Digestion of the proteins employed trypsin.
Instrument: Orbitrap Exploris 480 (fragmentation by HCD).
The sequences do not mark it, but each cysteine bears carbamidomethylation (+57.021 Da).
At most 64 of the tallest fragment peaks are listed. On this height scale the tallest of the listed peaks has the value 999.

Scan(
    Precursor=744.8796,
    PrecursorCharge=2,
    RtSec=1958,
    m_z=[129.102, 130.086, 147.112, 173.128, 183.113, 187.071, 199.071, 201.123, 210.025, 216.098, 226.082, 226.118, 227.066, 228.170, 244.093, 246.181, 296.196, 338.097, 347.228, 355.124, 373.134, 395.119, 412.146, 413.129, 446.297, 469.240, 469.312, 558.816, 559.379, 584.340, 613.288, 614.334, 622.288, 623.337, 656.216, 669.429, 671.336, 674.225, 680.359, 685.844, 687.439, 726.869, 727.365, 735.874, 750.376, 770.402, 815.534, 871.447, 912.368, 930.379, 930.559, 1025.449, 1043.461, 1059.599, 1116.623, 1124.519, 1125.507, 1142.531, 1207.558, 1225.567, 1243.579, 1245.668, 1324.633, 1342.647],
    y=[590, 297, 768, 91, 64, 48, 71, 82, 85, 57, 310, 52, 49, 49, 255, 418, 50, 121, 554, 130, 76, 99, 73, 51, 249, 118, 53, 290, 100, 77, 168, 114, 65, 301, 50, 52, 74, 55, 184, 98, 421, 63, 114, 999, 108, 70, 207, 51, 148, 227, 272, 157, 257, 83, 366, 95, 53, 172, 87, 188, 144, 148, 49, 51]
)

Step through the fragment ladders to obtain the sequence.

Precursor neutral mass is 1487.745 Da (m/z 744.8796, charge state 2+).

From the C-terminus, the y series, with water plus one proton (19.018) as its origin:
y1 147.112: +128.094 = K
y2 246.181: +99.069 = V
y3 347.228: +101.047 = T
y4 446.297: +99.069 = V
y5 559.379: +113.082 = L/I
y? 687.439: +128.060 = a gap that could be Q, or A + G
y? 815.534: +128.095 = K
y? 930.559: +115.025 = D
y? 1059.599: +129.040 = E
y? 1116.623: +57.024 = G
y? 1245.668: +129.045 = E
From the last y ion to the intact peptide (MH+): 243.08 = a gap that could be D + Q, or E + N, or G + W

b ladder, starting at 1.007 for a proton, read from the N-terminus:
b2 244.093: +243.086 = a gap that could be D + Q, or E + N, or G + W
b3 373.134: +129.041 = E
b? 674.225: +301.091 = a gap that could be D + W
b? 930.379: +256.154 = a gap that could be K + Q
b? 1043.461: +113.082 = L/I
b? 1142.531: +99.070 = V
b? 1243.579: +101.048 = T
b? 1342.647: +99.068 = V
The gap from the last b ion to the whole peptide (MH+, less water) is 128.09, which corresponds to K

So far the sequence reads [243.086]EGEDK[128.060]LVTVK, with masses in place of the unread parts. Leu and Ile weigh the same, so both are written L.

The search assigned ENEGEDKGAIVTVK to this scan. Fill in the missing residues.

243.086: EN, 243.086 by calculation
128.060: GA, 128.059 by calculation
Peptide mass: 1487.747 Da (calculated).

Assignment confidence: high, 99%
Assigned peaks: y1 147.11 | y2 246.18 | y3 347.23 | y4 446.30 | y5 559.38 | y7 687.44 | y8 815.53 | y9 930.56 | y10 1059.60 | y11 1116.62 | y11++ 558.82 | y12 1245.67 | y12++ 623.34 | y13++ 680.36 | b2 244.09 | b3 373.13 | b6 674.23 | b9 930.38 | b10 1043.46 | b11 1142.53 | b12 1243.58 | b12++ 622.29 | b13 1342.65 | y1-H2O 129.10 | y1-NH3 130.09 | y2-H2O 228.17 | y7-H2O 669.43 | y12-H2O++ 614.33 | b2-H2O 226.08 | b2-NH3 227.07 | b3-H2O 355.12 | b4-H2O 412.15 | b4-NH3 413.13 | b6-H2O 656.22 | b9-H2O 912.37 | b10-H2O 1025.45 | b11-H2O 1124.52 | b11-NH3 1125.51 | b12-H2O 1225.57 | b12-H2O++ 613.29 | b13-H2O 1324.63 | a2 216.10 | precursor-H2O++ 735.87 | int VT-CO 173.13 | int VT-H2O 183.11 | int EG 187.07 | int VT 201.12